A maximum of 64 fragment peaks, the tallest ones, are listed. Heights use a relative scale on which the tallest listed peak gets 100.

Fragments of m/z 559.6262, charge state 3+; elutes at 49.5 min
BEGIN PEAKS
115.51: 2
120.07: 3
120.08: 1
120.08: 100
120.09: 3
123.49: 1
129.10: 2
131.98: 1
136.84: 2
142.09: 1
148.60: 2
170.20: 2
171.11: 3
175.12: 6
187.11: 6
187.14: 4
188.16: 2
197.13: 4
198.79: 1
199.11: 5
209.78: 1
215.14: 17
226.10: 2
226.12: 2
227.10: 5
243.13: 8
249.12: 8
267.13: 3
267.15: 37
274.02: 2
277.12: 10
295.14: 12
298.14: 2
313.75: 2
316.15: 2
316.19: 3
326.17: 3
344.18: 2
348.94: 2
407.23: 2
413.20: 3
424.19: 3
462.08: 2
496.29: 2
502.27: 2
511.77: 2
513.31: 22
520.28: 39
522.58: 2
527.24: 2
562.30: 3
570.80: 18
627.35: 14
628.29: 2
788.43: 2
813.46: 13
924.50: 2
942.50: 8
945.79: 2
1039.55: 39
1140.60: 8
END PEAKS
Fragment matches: imm F 120.08; TP-CO internal 171.11; y_1 175.12; IT-CO internal 187.14; IT-H2O internal 197.13; TP internal 199.11; IT internal 215.14; PQ internal 226.12; PE internal 227.10; EI internal 243.13; FE-CO internal 249.12; a_2 267.15; FE internal 277.12; b_2 295.14; EK(cm)-H2O internal 298.14; EK(cm) internal 316.15; EIT-H2O internal 326.17; EIT internal 344.18; y_6²⁺ 407.23; PEK(cm) internal 413.20; b_3 424.19; y_4-NH3 496.29; y_8-NH3²⁺ 511.77; y_4 513.31; y_8²⁺ 520.28; PEK(cm)N internal 527.24; y_9²⁺ 570.80; y_5 627.35; y_6 813.46; y_7-H2O 924.50; y_7 942.50; y_8 1039.55; y_9 1140.60
Assignment: FFEITPEK(cm)NPQLR
P(correct): 75%
Could also be: n/a
Observed mass: 1675.857 Da

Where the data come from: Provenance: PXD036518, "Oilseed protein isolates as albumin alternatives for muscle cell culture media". The sample: organism: Glycine max; material: soybean protein isolate; extract: alkaline extraction, acid precipitation, soluble at pH 7.2, ultrafiltration 3 kDa. The proteins underwent trypsin digestion. Fragment spectra were generated by HCD and measured on Orbitrap Exploris 480.